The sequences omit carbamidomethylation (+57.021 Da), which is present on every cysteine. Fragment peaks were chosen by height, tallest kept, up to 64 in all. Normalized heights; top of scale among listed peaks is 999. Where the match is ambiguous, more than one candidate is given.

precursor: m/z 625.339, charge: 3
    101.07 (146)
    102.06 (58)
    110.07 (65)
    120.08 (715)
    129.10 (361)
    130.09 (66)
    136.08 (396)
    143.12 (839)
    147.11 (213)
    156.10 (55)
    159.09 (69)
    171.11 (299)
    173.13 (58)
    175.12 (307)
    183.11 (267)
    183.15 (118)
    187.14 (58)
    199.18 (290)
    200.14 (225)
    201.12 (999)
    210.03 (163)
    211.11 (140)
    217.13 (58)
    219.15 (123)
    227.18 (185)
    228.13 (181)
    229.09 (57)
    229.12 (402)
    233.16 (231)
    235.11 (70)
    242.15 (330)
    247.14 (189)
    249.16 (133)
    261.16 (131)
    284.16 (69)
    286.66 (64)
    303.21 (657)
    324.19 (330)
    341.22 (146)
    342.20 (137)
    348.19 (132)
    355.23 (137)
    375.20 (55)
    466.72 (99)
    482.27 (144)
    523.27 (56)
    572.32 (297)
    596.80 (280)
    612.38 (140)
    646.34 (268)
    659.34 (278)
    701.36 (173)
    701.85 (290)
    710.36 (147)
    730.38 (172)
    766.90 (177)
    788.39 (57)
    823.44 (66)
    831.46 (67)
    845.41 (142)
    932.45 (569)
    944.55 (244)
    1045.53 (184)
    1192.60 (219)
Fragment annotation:
101.07  immonium Q
102.06  a1
120.08  immonium F
175.12  y1
199.18  internal LL-CO
200.14  internal QV-CO
201.12  a2
211.11  b2-H2O
219.15  internal VF-CO
227.18  internal LL
228.13  internal QV
229.12  b2
233.16  internal FL-CO
242.15  internal LQ
247.14  internal VF
261.16  internal FL
286.66  y5++
303.21  y2
324.19  b3-H2O
341.22  internal LQV
342.20  b3
348.19  internal FLS
355.23  internal LLQ
375.20  internal QVF
466.72  y9++
523.27  y10++
572.32  y5
596.80  y11++
646.34  y12++
659.34  y6
701.36  y13-H2O++
701.85  y13-NH3++
710.36  y13++
730.38  y7
766.90  y14++
823.44  y15++
845.41  y8
932.45  y9
1045.53  y10
1192.60  y11
Interpretation: EVLLQVFLSDASPGDKR
Chance of being right: 0.99
Formula: C83H136N22O27
Theoretical neutral mass: 1872.9945 Da
Matched intensity: 71%
Backbone bonds with an ion: 13 of 16

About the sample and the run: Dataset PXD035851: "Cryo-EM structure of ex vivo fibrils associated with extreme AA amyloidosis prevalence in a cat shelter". Sample origin: Felis catus. The digest was prepared with trypsin. The peptide ions were fragmented by HCD; the mass spectrometer was Q Exactive.